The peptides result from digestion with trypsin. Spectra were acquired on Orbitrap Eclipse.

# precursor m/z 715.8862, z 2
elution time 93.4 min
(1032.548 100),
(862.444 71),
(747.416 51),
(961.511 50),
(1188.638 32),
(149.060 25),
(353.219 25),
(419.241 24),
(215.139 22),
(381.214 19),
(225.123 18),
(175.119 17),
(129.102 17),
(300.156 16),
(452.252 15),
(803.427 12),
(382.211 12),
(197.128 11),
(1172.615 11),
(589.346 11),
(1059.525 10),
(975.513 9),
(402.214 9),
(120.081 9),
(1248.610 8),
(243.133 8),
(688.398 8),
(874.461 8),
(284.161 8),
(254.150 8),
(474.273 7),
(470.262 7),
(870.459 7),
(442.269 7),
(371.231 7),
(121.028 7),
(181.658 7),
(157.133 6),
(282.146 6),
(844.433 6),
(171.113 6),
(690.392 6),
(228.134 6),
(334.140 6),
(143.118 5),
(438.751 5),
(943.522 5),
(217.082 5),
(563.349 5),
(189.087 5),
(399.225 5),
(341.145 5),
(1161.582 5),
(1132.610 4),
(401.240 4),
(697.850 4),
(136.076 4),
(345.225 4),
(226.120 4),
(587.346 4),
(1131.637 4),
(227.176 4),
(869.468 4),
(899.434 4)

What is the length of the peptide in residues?
Residue count: 14.

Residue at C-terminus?
Arginine, R.

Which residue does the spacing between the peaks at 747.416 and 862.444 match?
The two peaks differ by 115.028; this matches aspartate (D), residue mass 115.027.

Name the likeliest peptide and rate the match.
{"ELGVAVDGTGLPFR": "99%"}

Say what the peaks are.
1032.548: y10 | 862.444: y8 | 747.416: y7 | 961.511: y9 | 1188.638: y12 | 419.241: y3 | 215.139: a2 | 381.214: b4-H2O | 225.123: b2-H2O | 175.119: y1 | 300.156: b3 | 452.252: b5-H2O | 589.346: y5 | 402.214: y3-NH3 | 120.081: imm. F | 243.133: b2 | 470.262: b5 | 442.269: a5 | 371.231: a4 | 282.146: b3-H2O | 844.433: y8-H2O | 171.113: internal LG | 690.392: y6 | 228.134: internal GVA | 143.118: internal LG-CO | 399.225: b4